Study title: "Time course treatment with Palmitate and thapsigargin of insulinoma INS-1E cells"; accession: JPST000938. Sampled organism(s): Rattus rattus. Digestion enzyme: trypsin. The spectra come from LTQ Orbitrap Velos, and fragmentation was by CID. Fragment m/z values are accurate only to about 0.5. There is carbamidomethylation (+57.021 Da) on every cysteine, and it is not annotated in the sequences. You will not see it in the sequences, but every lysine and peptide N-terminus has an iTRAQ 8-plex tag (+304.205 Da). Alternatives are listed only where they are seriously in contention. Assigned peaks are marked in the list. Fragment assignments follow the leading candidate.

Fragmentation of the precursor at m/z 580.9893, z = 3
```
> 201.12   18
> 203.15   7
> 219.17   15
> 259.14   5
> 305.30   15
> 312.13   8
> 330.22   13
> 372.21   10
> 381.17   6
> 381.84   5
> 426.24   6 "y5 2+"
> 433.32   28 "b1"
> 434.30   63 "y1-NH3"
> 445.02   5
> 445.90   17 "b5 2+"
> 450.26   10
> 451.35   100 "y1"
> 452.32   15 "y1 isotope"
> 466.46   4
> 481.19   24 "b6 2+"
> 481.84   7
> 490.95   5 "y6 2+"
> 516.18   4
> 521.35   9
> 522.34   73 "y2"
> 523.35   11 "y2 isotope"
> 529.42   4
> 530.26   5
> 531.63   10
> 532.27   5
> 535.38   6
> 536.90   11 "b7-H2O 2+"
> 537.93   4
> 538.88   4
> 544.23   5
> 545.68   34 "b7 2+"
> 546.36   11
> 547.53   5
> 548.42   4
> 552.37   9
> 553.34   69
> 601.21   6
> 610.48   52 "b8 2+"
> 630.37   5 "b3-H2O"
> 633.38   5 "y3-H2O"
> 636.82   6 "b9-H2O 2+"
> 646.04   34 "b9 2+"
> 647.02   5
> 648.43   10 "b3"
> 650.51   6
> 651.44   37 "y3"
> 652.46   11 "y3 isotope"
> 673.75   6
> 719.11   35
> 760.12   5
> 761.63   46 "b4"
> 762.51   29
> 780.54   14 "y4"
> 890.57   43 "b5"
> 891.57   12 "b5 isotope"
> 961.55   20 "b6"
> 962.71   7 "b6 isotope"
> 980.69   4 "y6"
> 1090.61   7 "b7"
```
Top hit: QQSLEAEEAK
Confidence: 99%
Chemical formula: C60[13C]14H125N19[15N]2O26; Theoretical neutral mass: 1739.9515 Da; Share of listed intensity explained: 65%; Cleavages seen: 8 of 9; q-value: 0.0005